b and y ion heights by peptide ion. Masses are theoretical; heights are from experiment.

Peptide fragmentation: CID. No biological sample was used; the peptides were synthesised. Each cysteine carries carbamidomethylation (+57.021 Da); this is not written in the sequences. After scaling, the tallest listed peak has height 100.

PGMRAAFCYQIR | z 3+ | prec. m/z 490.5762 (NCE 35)
<pre>
155.081 4 b2+
175.119 7 y1+
208.634 1 y3++
221.615 1 b4++
257.134 3 b5++
286.122 2 b3+
288.203 11 y2+
290.166 6 y4++
292.652 7 b6++
366.187 15 b7++
370.181 19 y5++
416.262 42 y3+
442.223 8 b4+
443.716 16 y6++
446.202 50 b8++
479.234 23 y7++
513.260 8 b5+
514.753 4 y8++
527.734 8 b9++
579.325 75 y4+
584.297 26 b6+
591.763 9 b10++
592.803 12 y9++
648.305 5 b11++
658.324 50 y10++
686.834 100 y11++
731.366 25 b7+
739.356 38 y5+
886.424 6 y6+
891.396 3 b8+
957.461 1 y7+
1028.498 1 y8+
1054.460 1 b9+
1182.518 1 b10+
</pre>

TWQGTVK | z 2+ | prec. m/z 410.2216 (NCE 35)
<pre>
147.113 67 y1+
246.181 5 y2+
266.658 2 y5++
288.134 29 b2+
347.229 30 y3+
404.250 100 y4+
416.193 9 b3+
473.214 39 b4+
532.309 12 y5+
574.262 15 b5+
673.330 44 b6+
718.388 1 y6+
</pre>

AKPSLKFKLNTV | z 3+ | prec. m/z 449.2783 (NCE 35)
<pre>
149.100 1 b3++
200.139 6 b2+
219.134 1 y2+
249.158 1 b5++
297.192 1 b3+
313.205 1 b6++
333.177 1 y3+
361.216 1 y6++
384.224 1 b4+
386.739 1 b7++
425.263 1 y7++
450.787 1 b8++
481.805 1 y8++
497.308 1 b5+
507.329 1 b9++
525.321 1 y9++
573.848 100 y10++
574.356 100 y5+
614.874 4 b11++
625.403 1 b6+
637.895 1 y11++
721.424 3 y6+
772.472 1 b7+
849.519 1 y7+
900.567 1 b8+
962.603 1 y8+
1013.651 1 b9+
1049.635 1 y9+
</pre>

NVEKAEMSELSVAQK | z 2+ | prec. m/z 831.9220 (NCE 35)
<pre>
275.171 4 y2+
343.161 13 b3+
346.208 22 y3+
401.692 1 b7++
431.237 1 y8++
445.208 13 b8++
445.277 13 y4+
471.256 6 b4+
509.729 1 b9++
532.309 32 y5+
542.293 19 b5+
561.279 2 y10++
566.271 1 b10++
609.787 1 b11++
645.393 21 y6+
659.321 2 b12++
660.845 39 y12++
671.336 22 b6+
694.840 2 b13++
725.366 46 y13++
758.869 3 b14++
774.436 31 y7+
774.901 31 y14++
802.376 20 b7+
861.468 47 y8+
889.408 5 b8+
992.508 49 y9+
1018.451 10 b9+
1121.551 60 y10+
1131.535 17 b10+
1192.588 100 y11+
1218.567 12 b11+
1317.635 18 b12+
1320.683 22 y12+
1388.673 13 b13+
1449.725 13 y13+
1516.731 5 b14+
</pre>

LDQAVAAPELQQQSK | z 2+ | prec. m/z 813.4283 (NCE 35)
<pre>
229.118 1 b2+
234.145 1 y2+
357.177 2 b3+
362.203 1 y3+
428.214 4 b4+
479.254 1 y8++
490.262 2 y4+
527.282 11 b5+
550.291 1 y10++
598.320 11 b6+
618.321 4 y5+
635.344 1 y12++
669.357 32 b7+
699.373 5 y13++
731.405 3 y6+
756.886 1 y14++
766.409 1 b8+
860.447 1 y7+
895.452 1 b9+
957.500 100 y8+
1008.536 3 b10+
1028.537 43 y9+
1099.574 52 y10+
1136.595 3 b11+
1198.643 9 y11+
1264.653 2 b12+
1269.680 2 y12+
1392.712 2 b13+
1397.738 1 y13+
1479.744 1 b14+
</pre>

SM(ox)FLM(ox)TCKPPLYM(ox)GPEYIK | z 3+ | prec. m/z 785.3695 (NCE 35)
<pre>
235.075 3 b2+
260.197 1 y2+
276.655 1 y4++
325.181 1 y5++
382.143 28 b3+
423.260 14 y3+
427.210 3 y7++
495.227 13 b4+
508.742 6 y8++
516.222 2 b8++
552.303 2 y4+
564.748 2 b9++
565.284 2 y9++
613.274 3 b10++
642.263 11 b5+
649.356 5 y5+
662.336 44 y11++
669.816 3 b11++
706.377 15 y6+
726.384 21 y12++
743.310 21 b6+
751.348 10 b12++
806.399 9 y13++
824.866 6 b13++
853.376 12 b14++
853.412 12 y7+
856.923 55 y14++
901.903 3 b15++
903.341 5 b7+
930.441 85 y15++
966.424 2 b16++
986.983 51 y16++
1016.476 15 y8+
1031.436 9 b8+
1047.956 3 b17++
1060.517 100 y17++
1104.498 1 b18++
1128.489 1 b9+
1129.560 2 y9+
1226.613 6 y10+
1323.665 9 y11+
1338.625 4 b11+
</pre>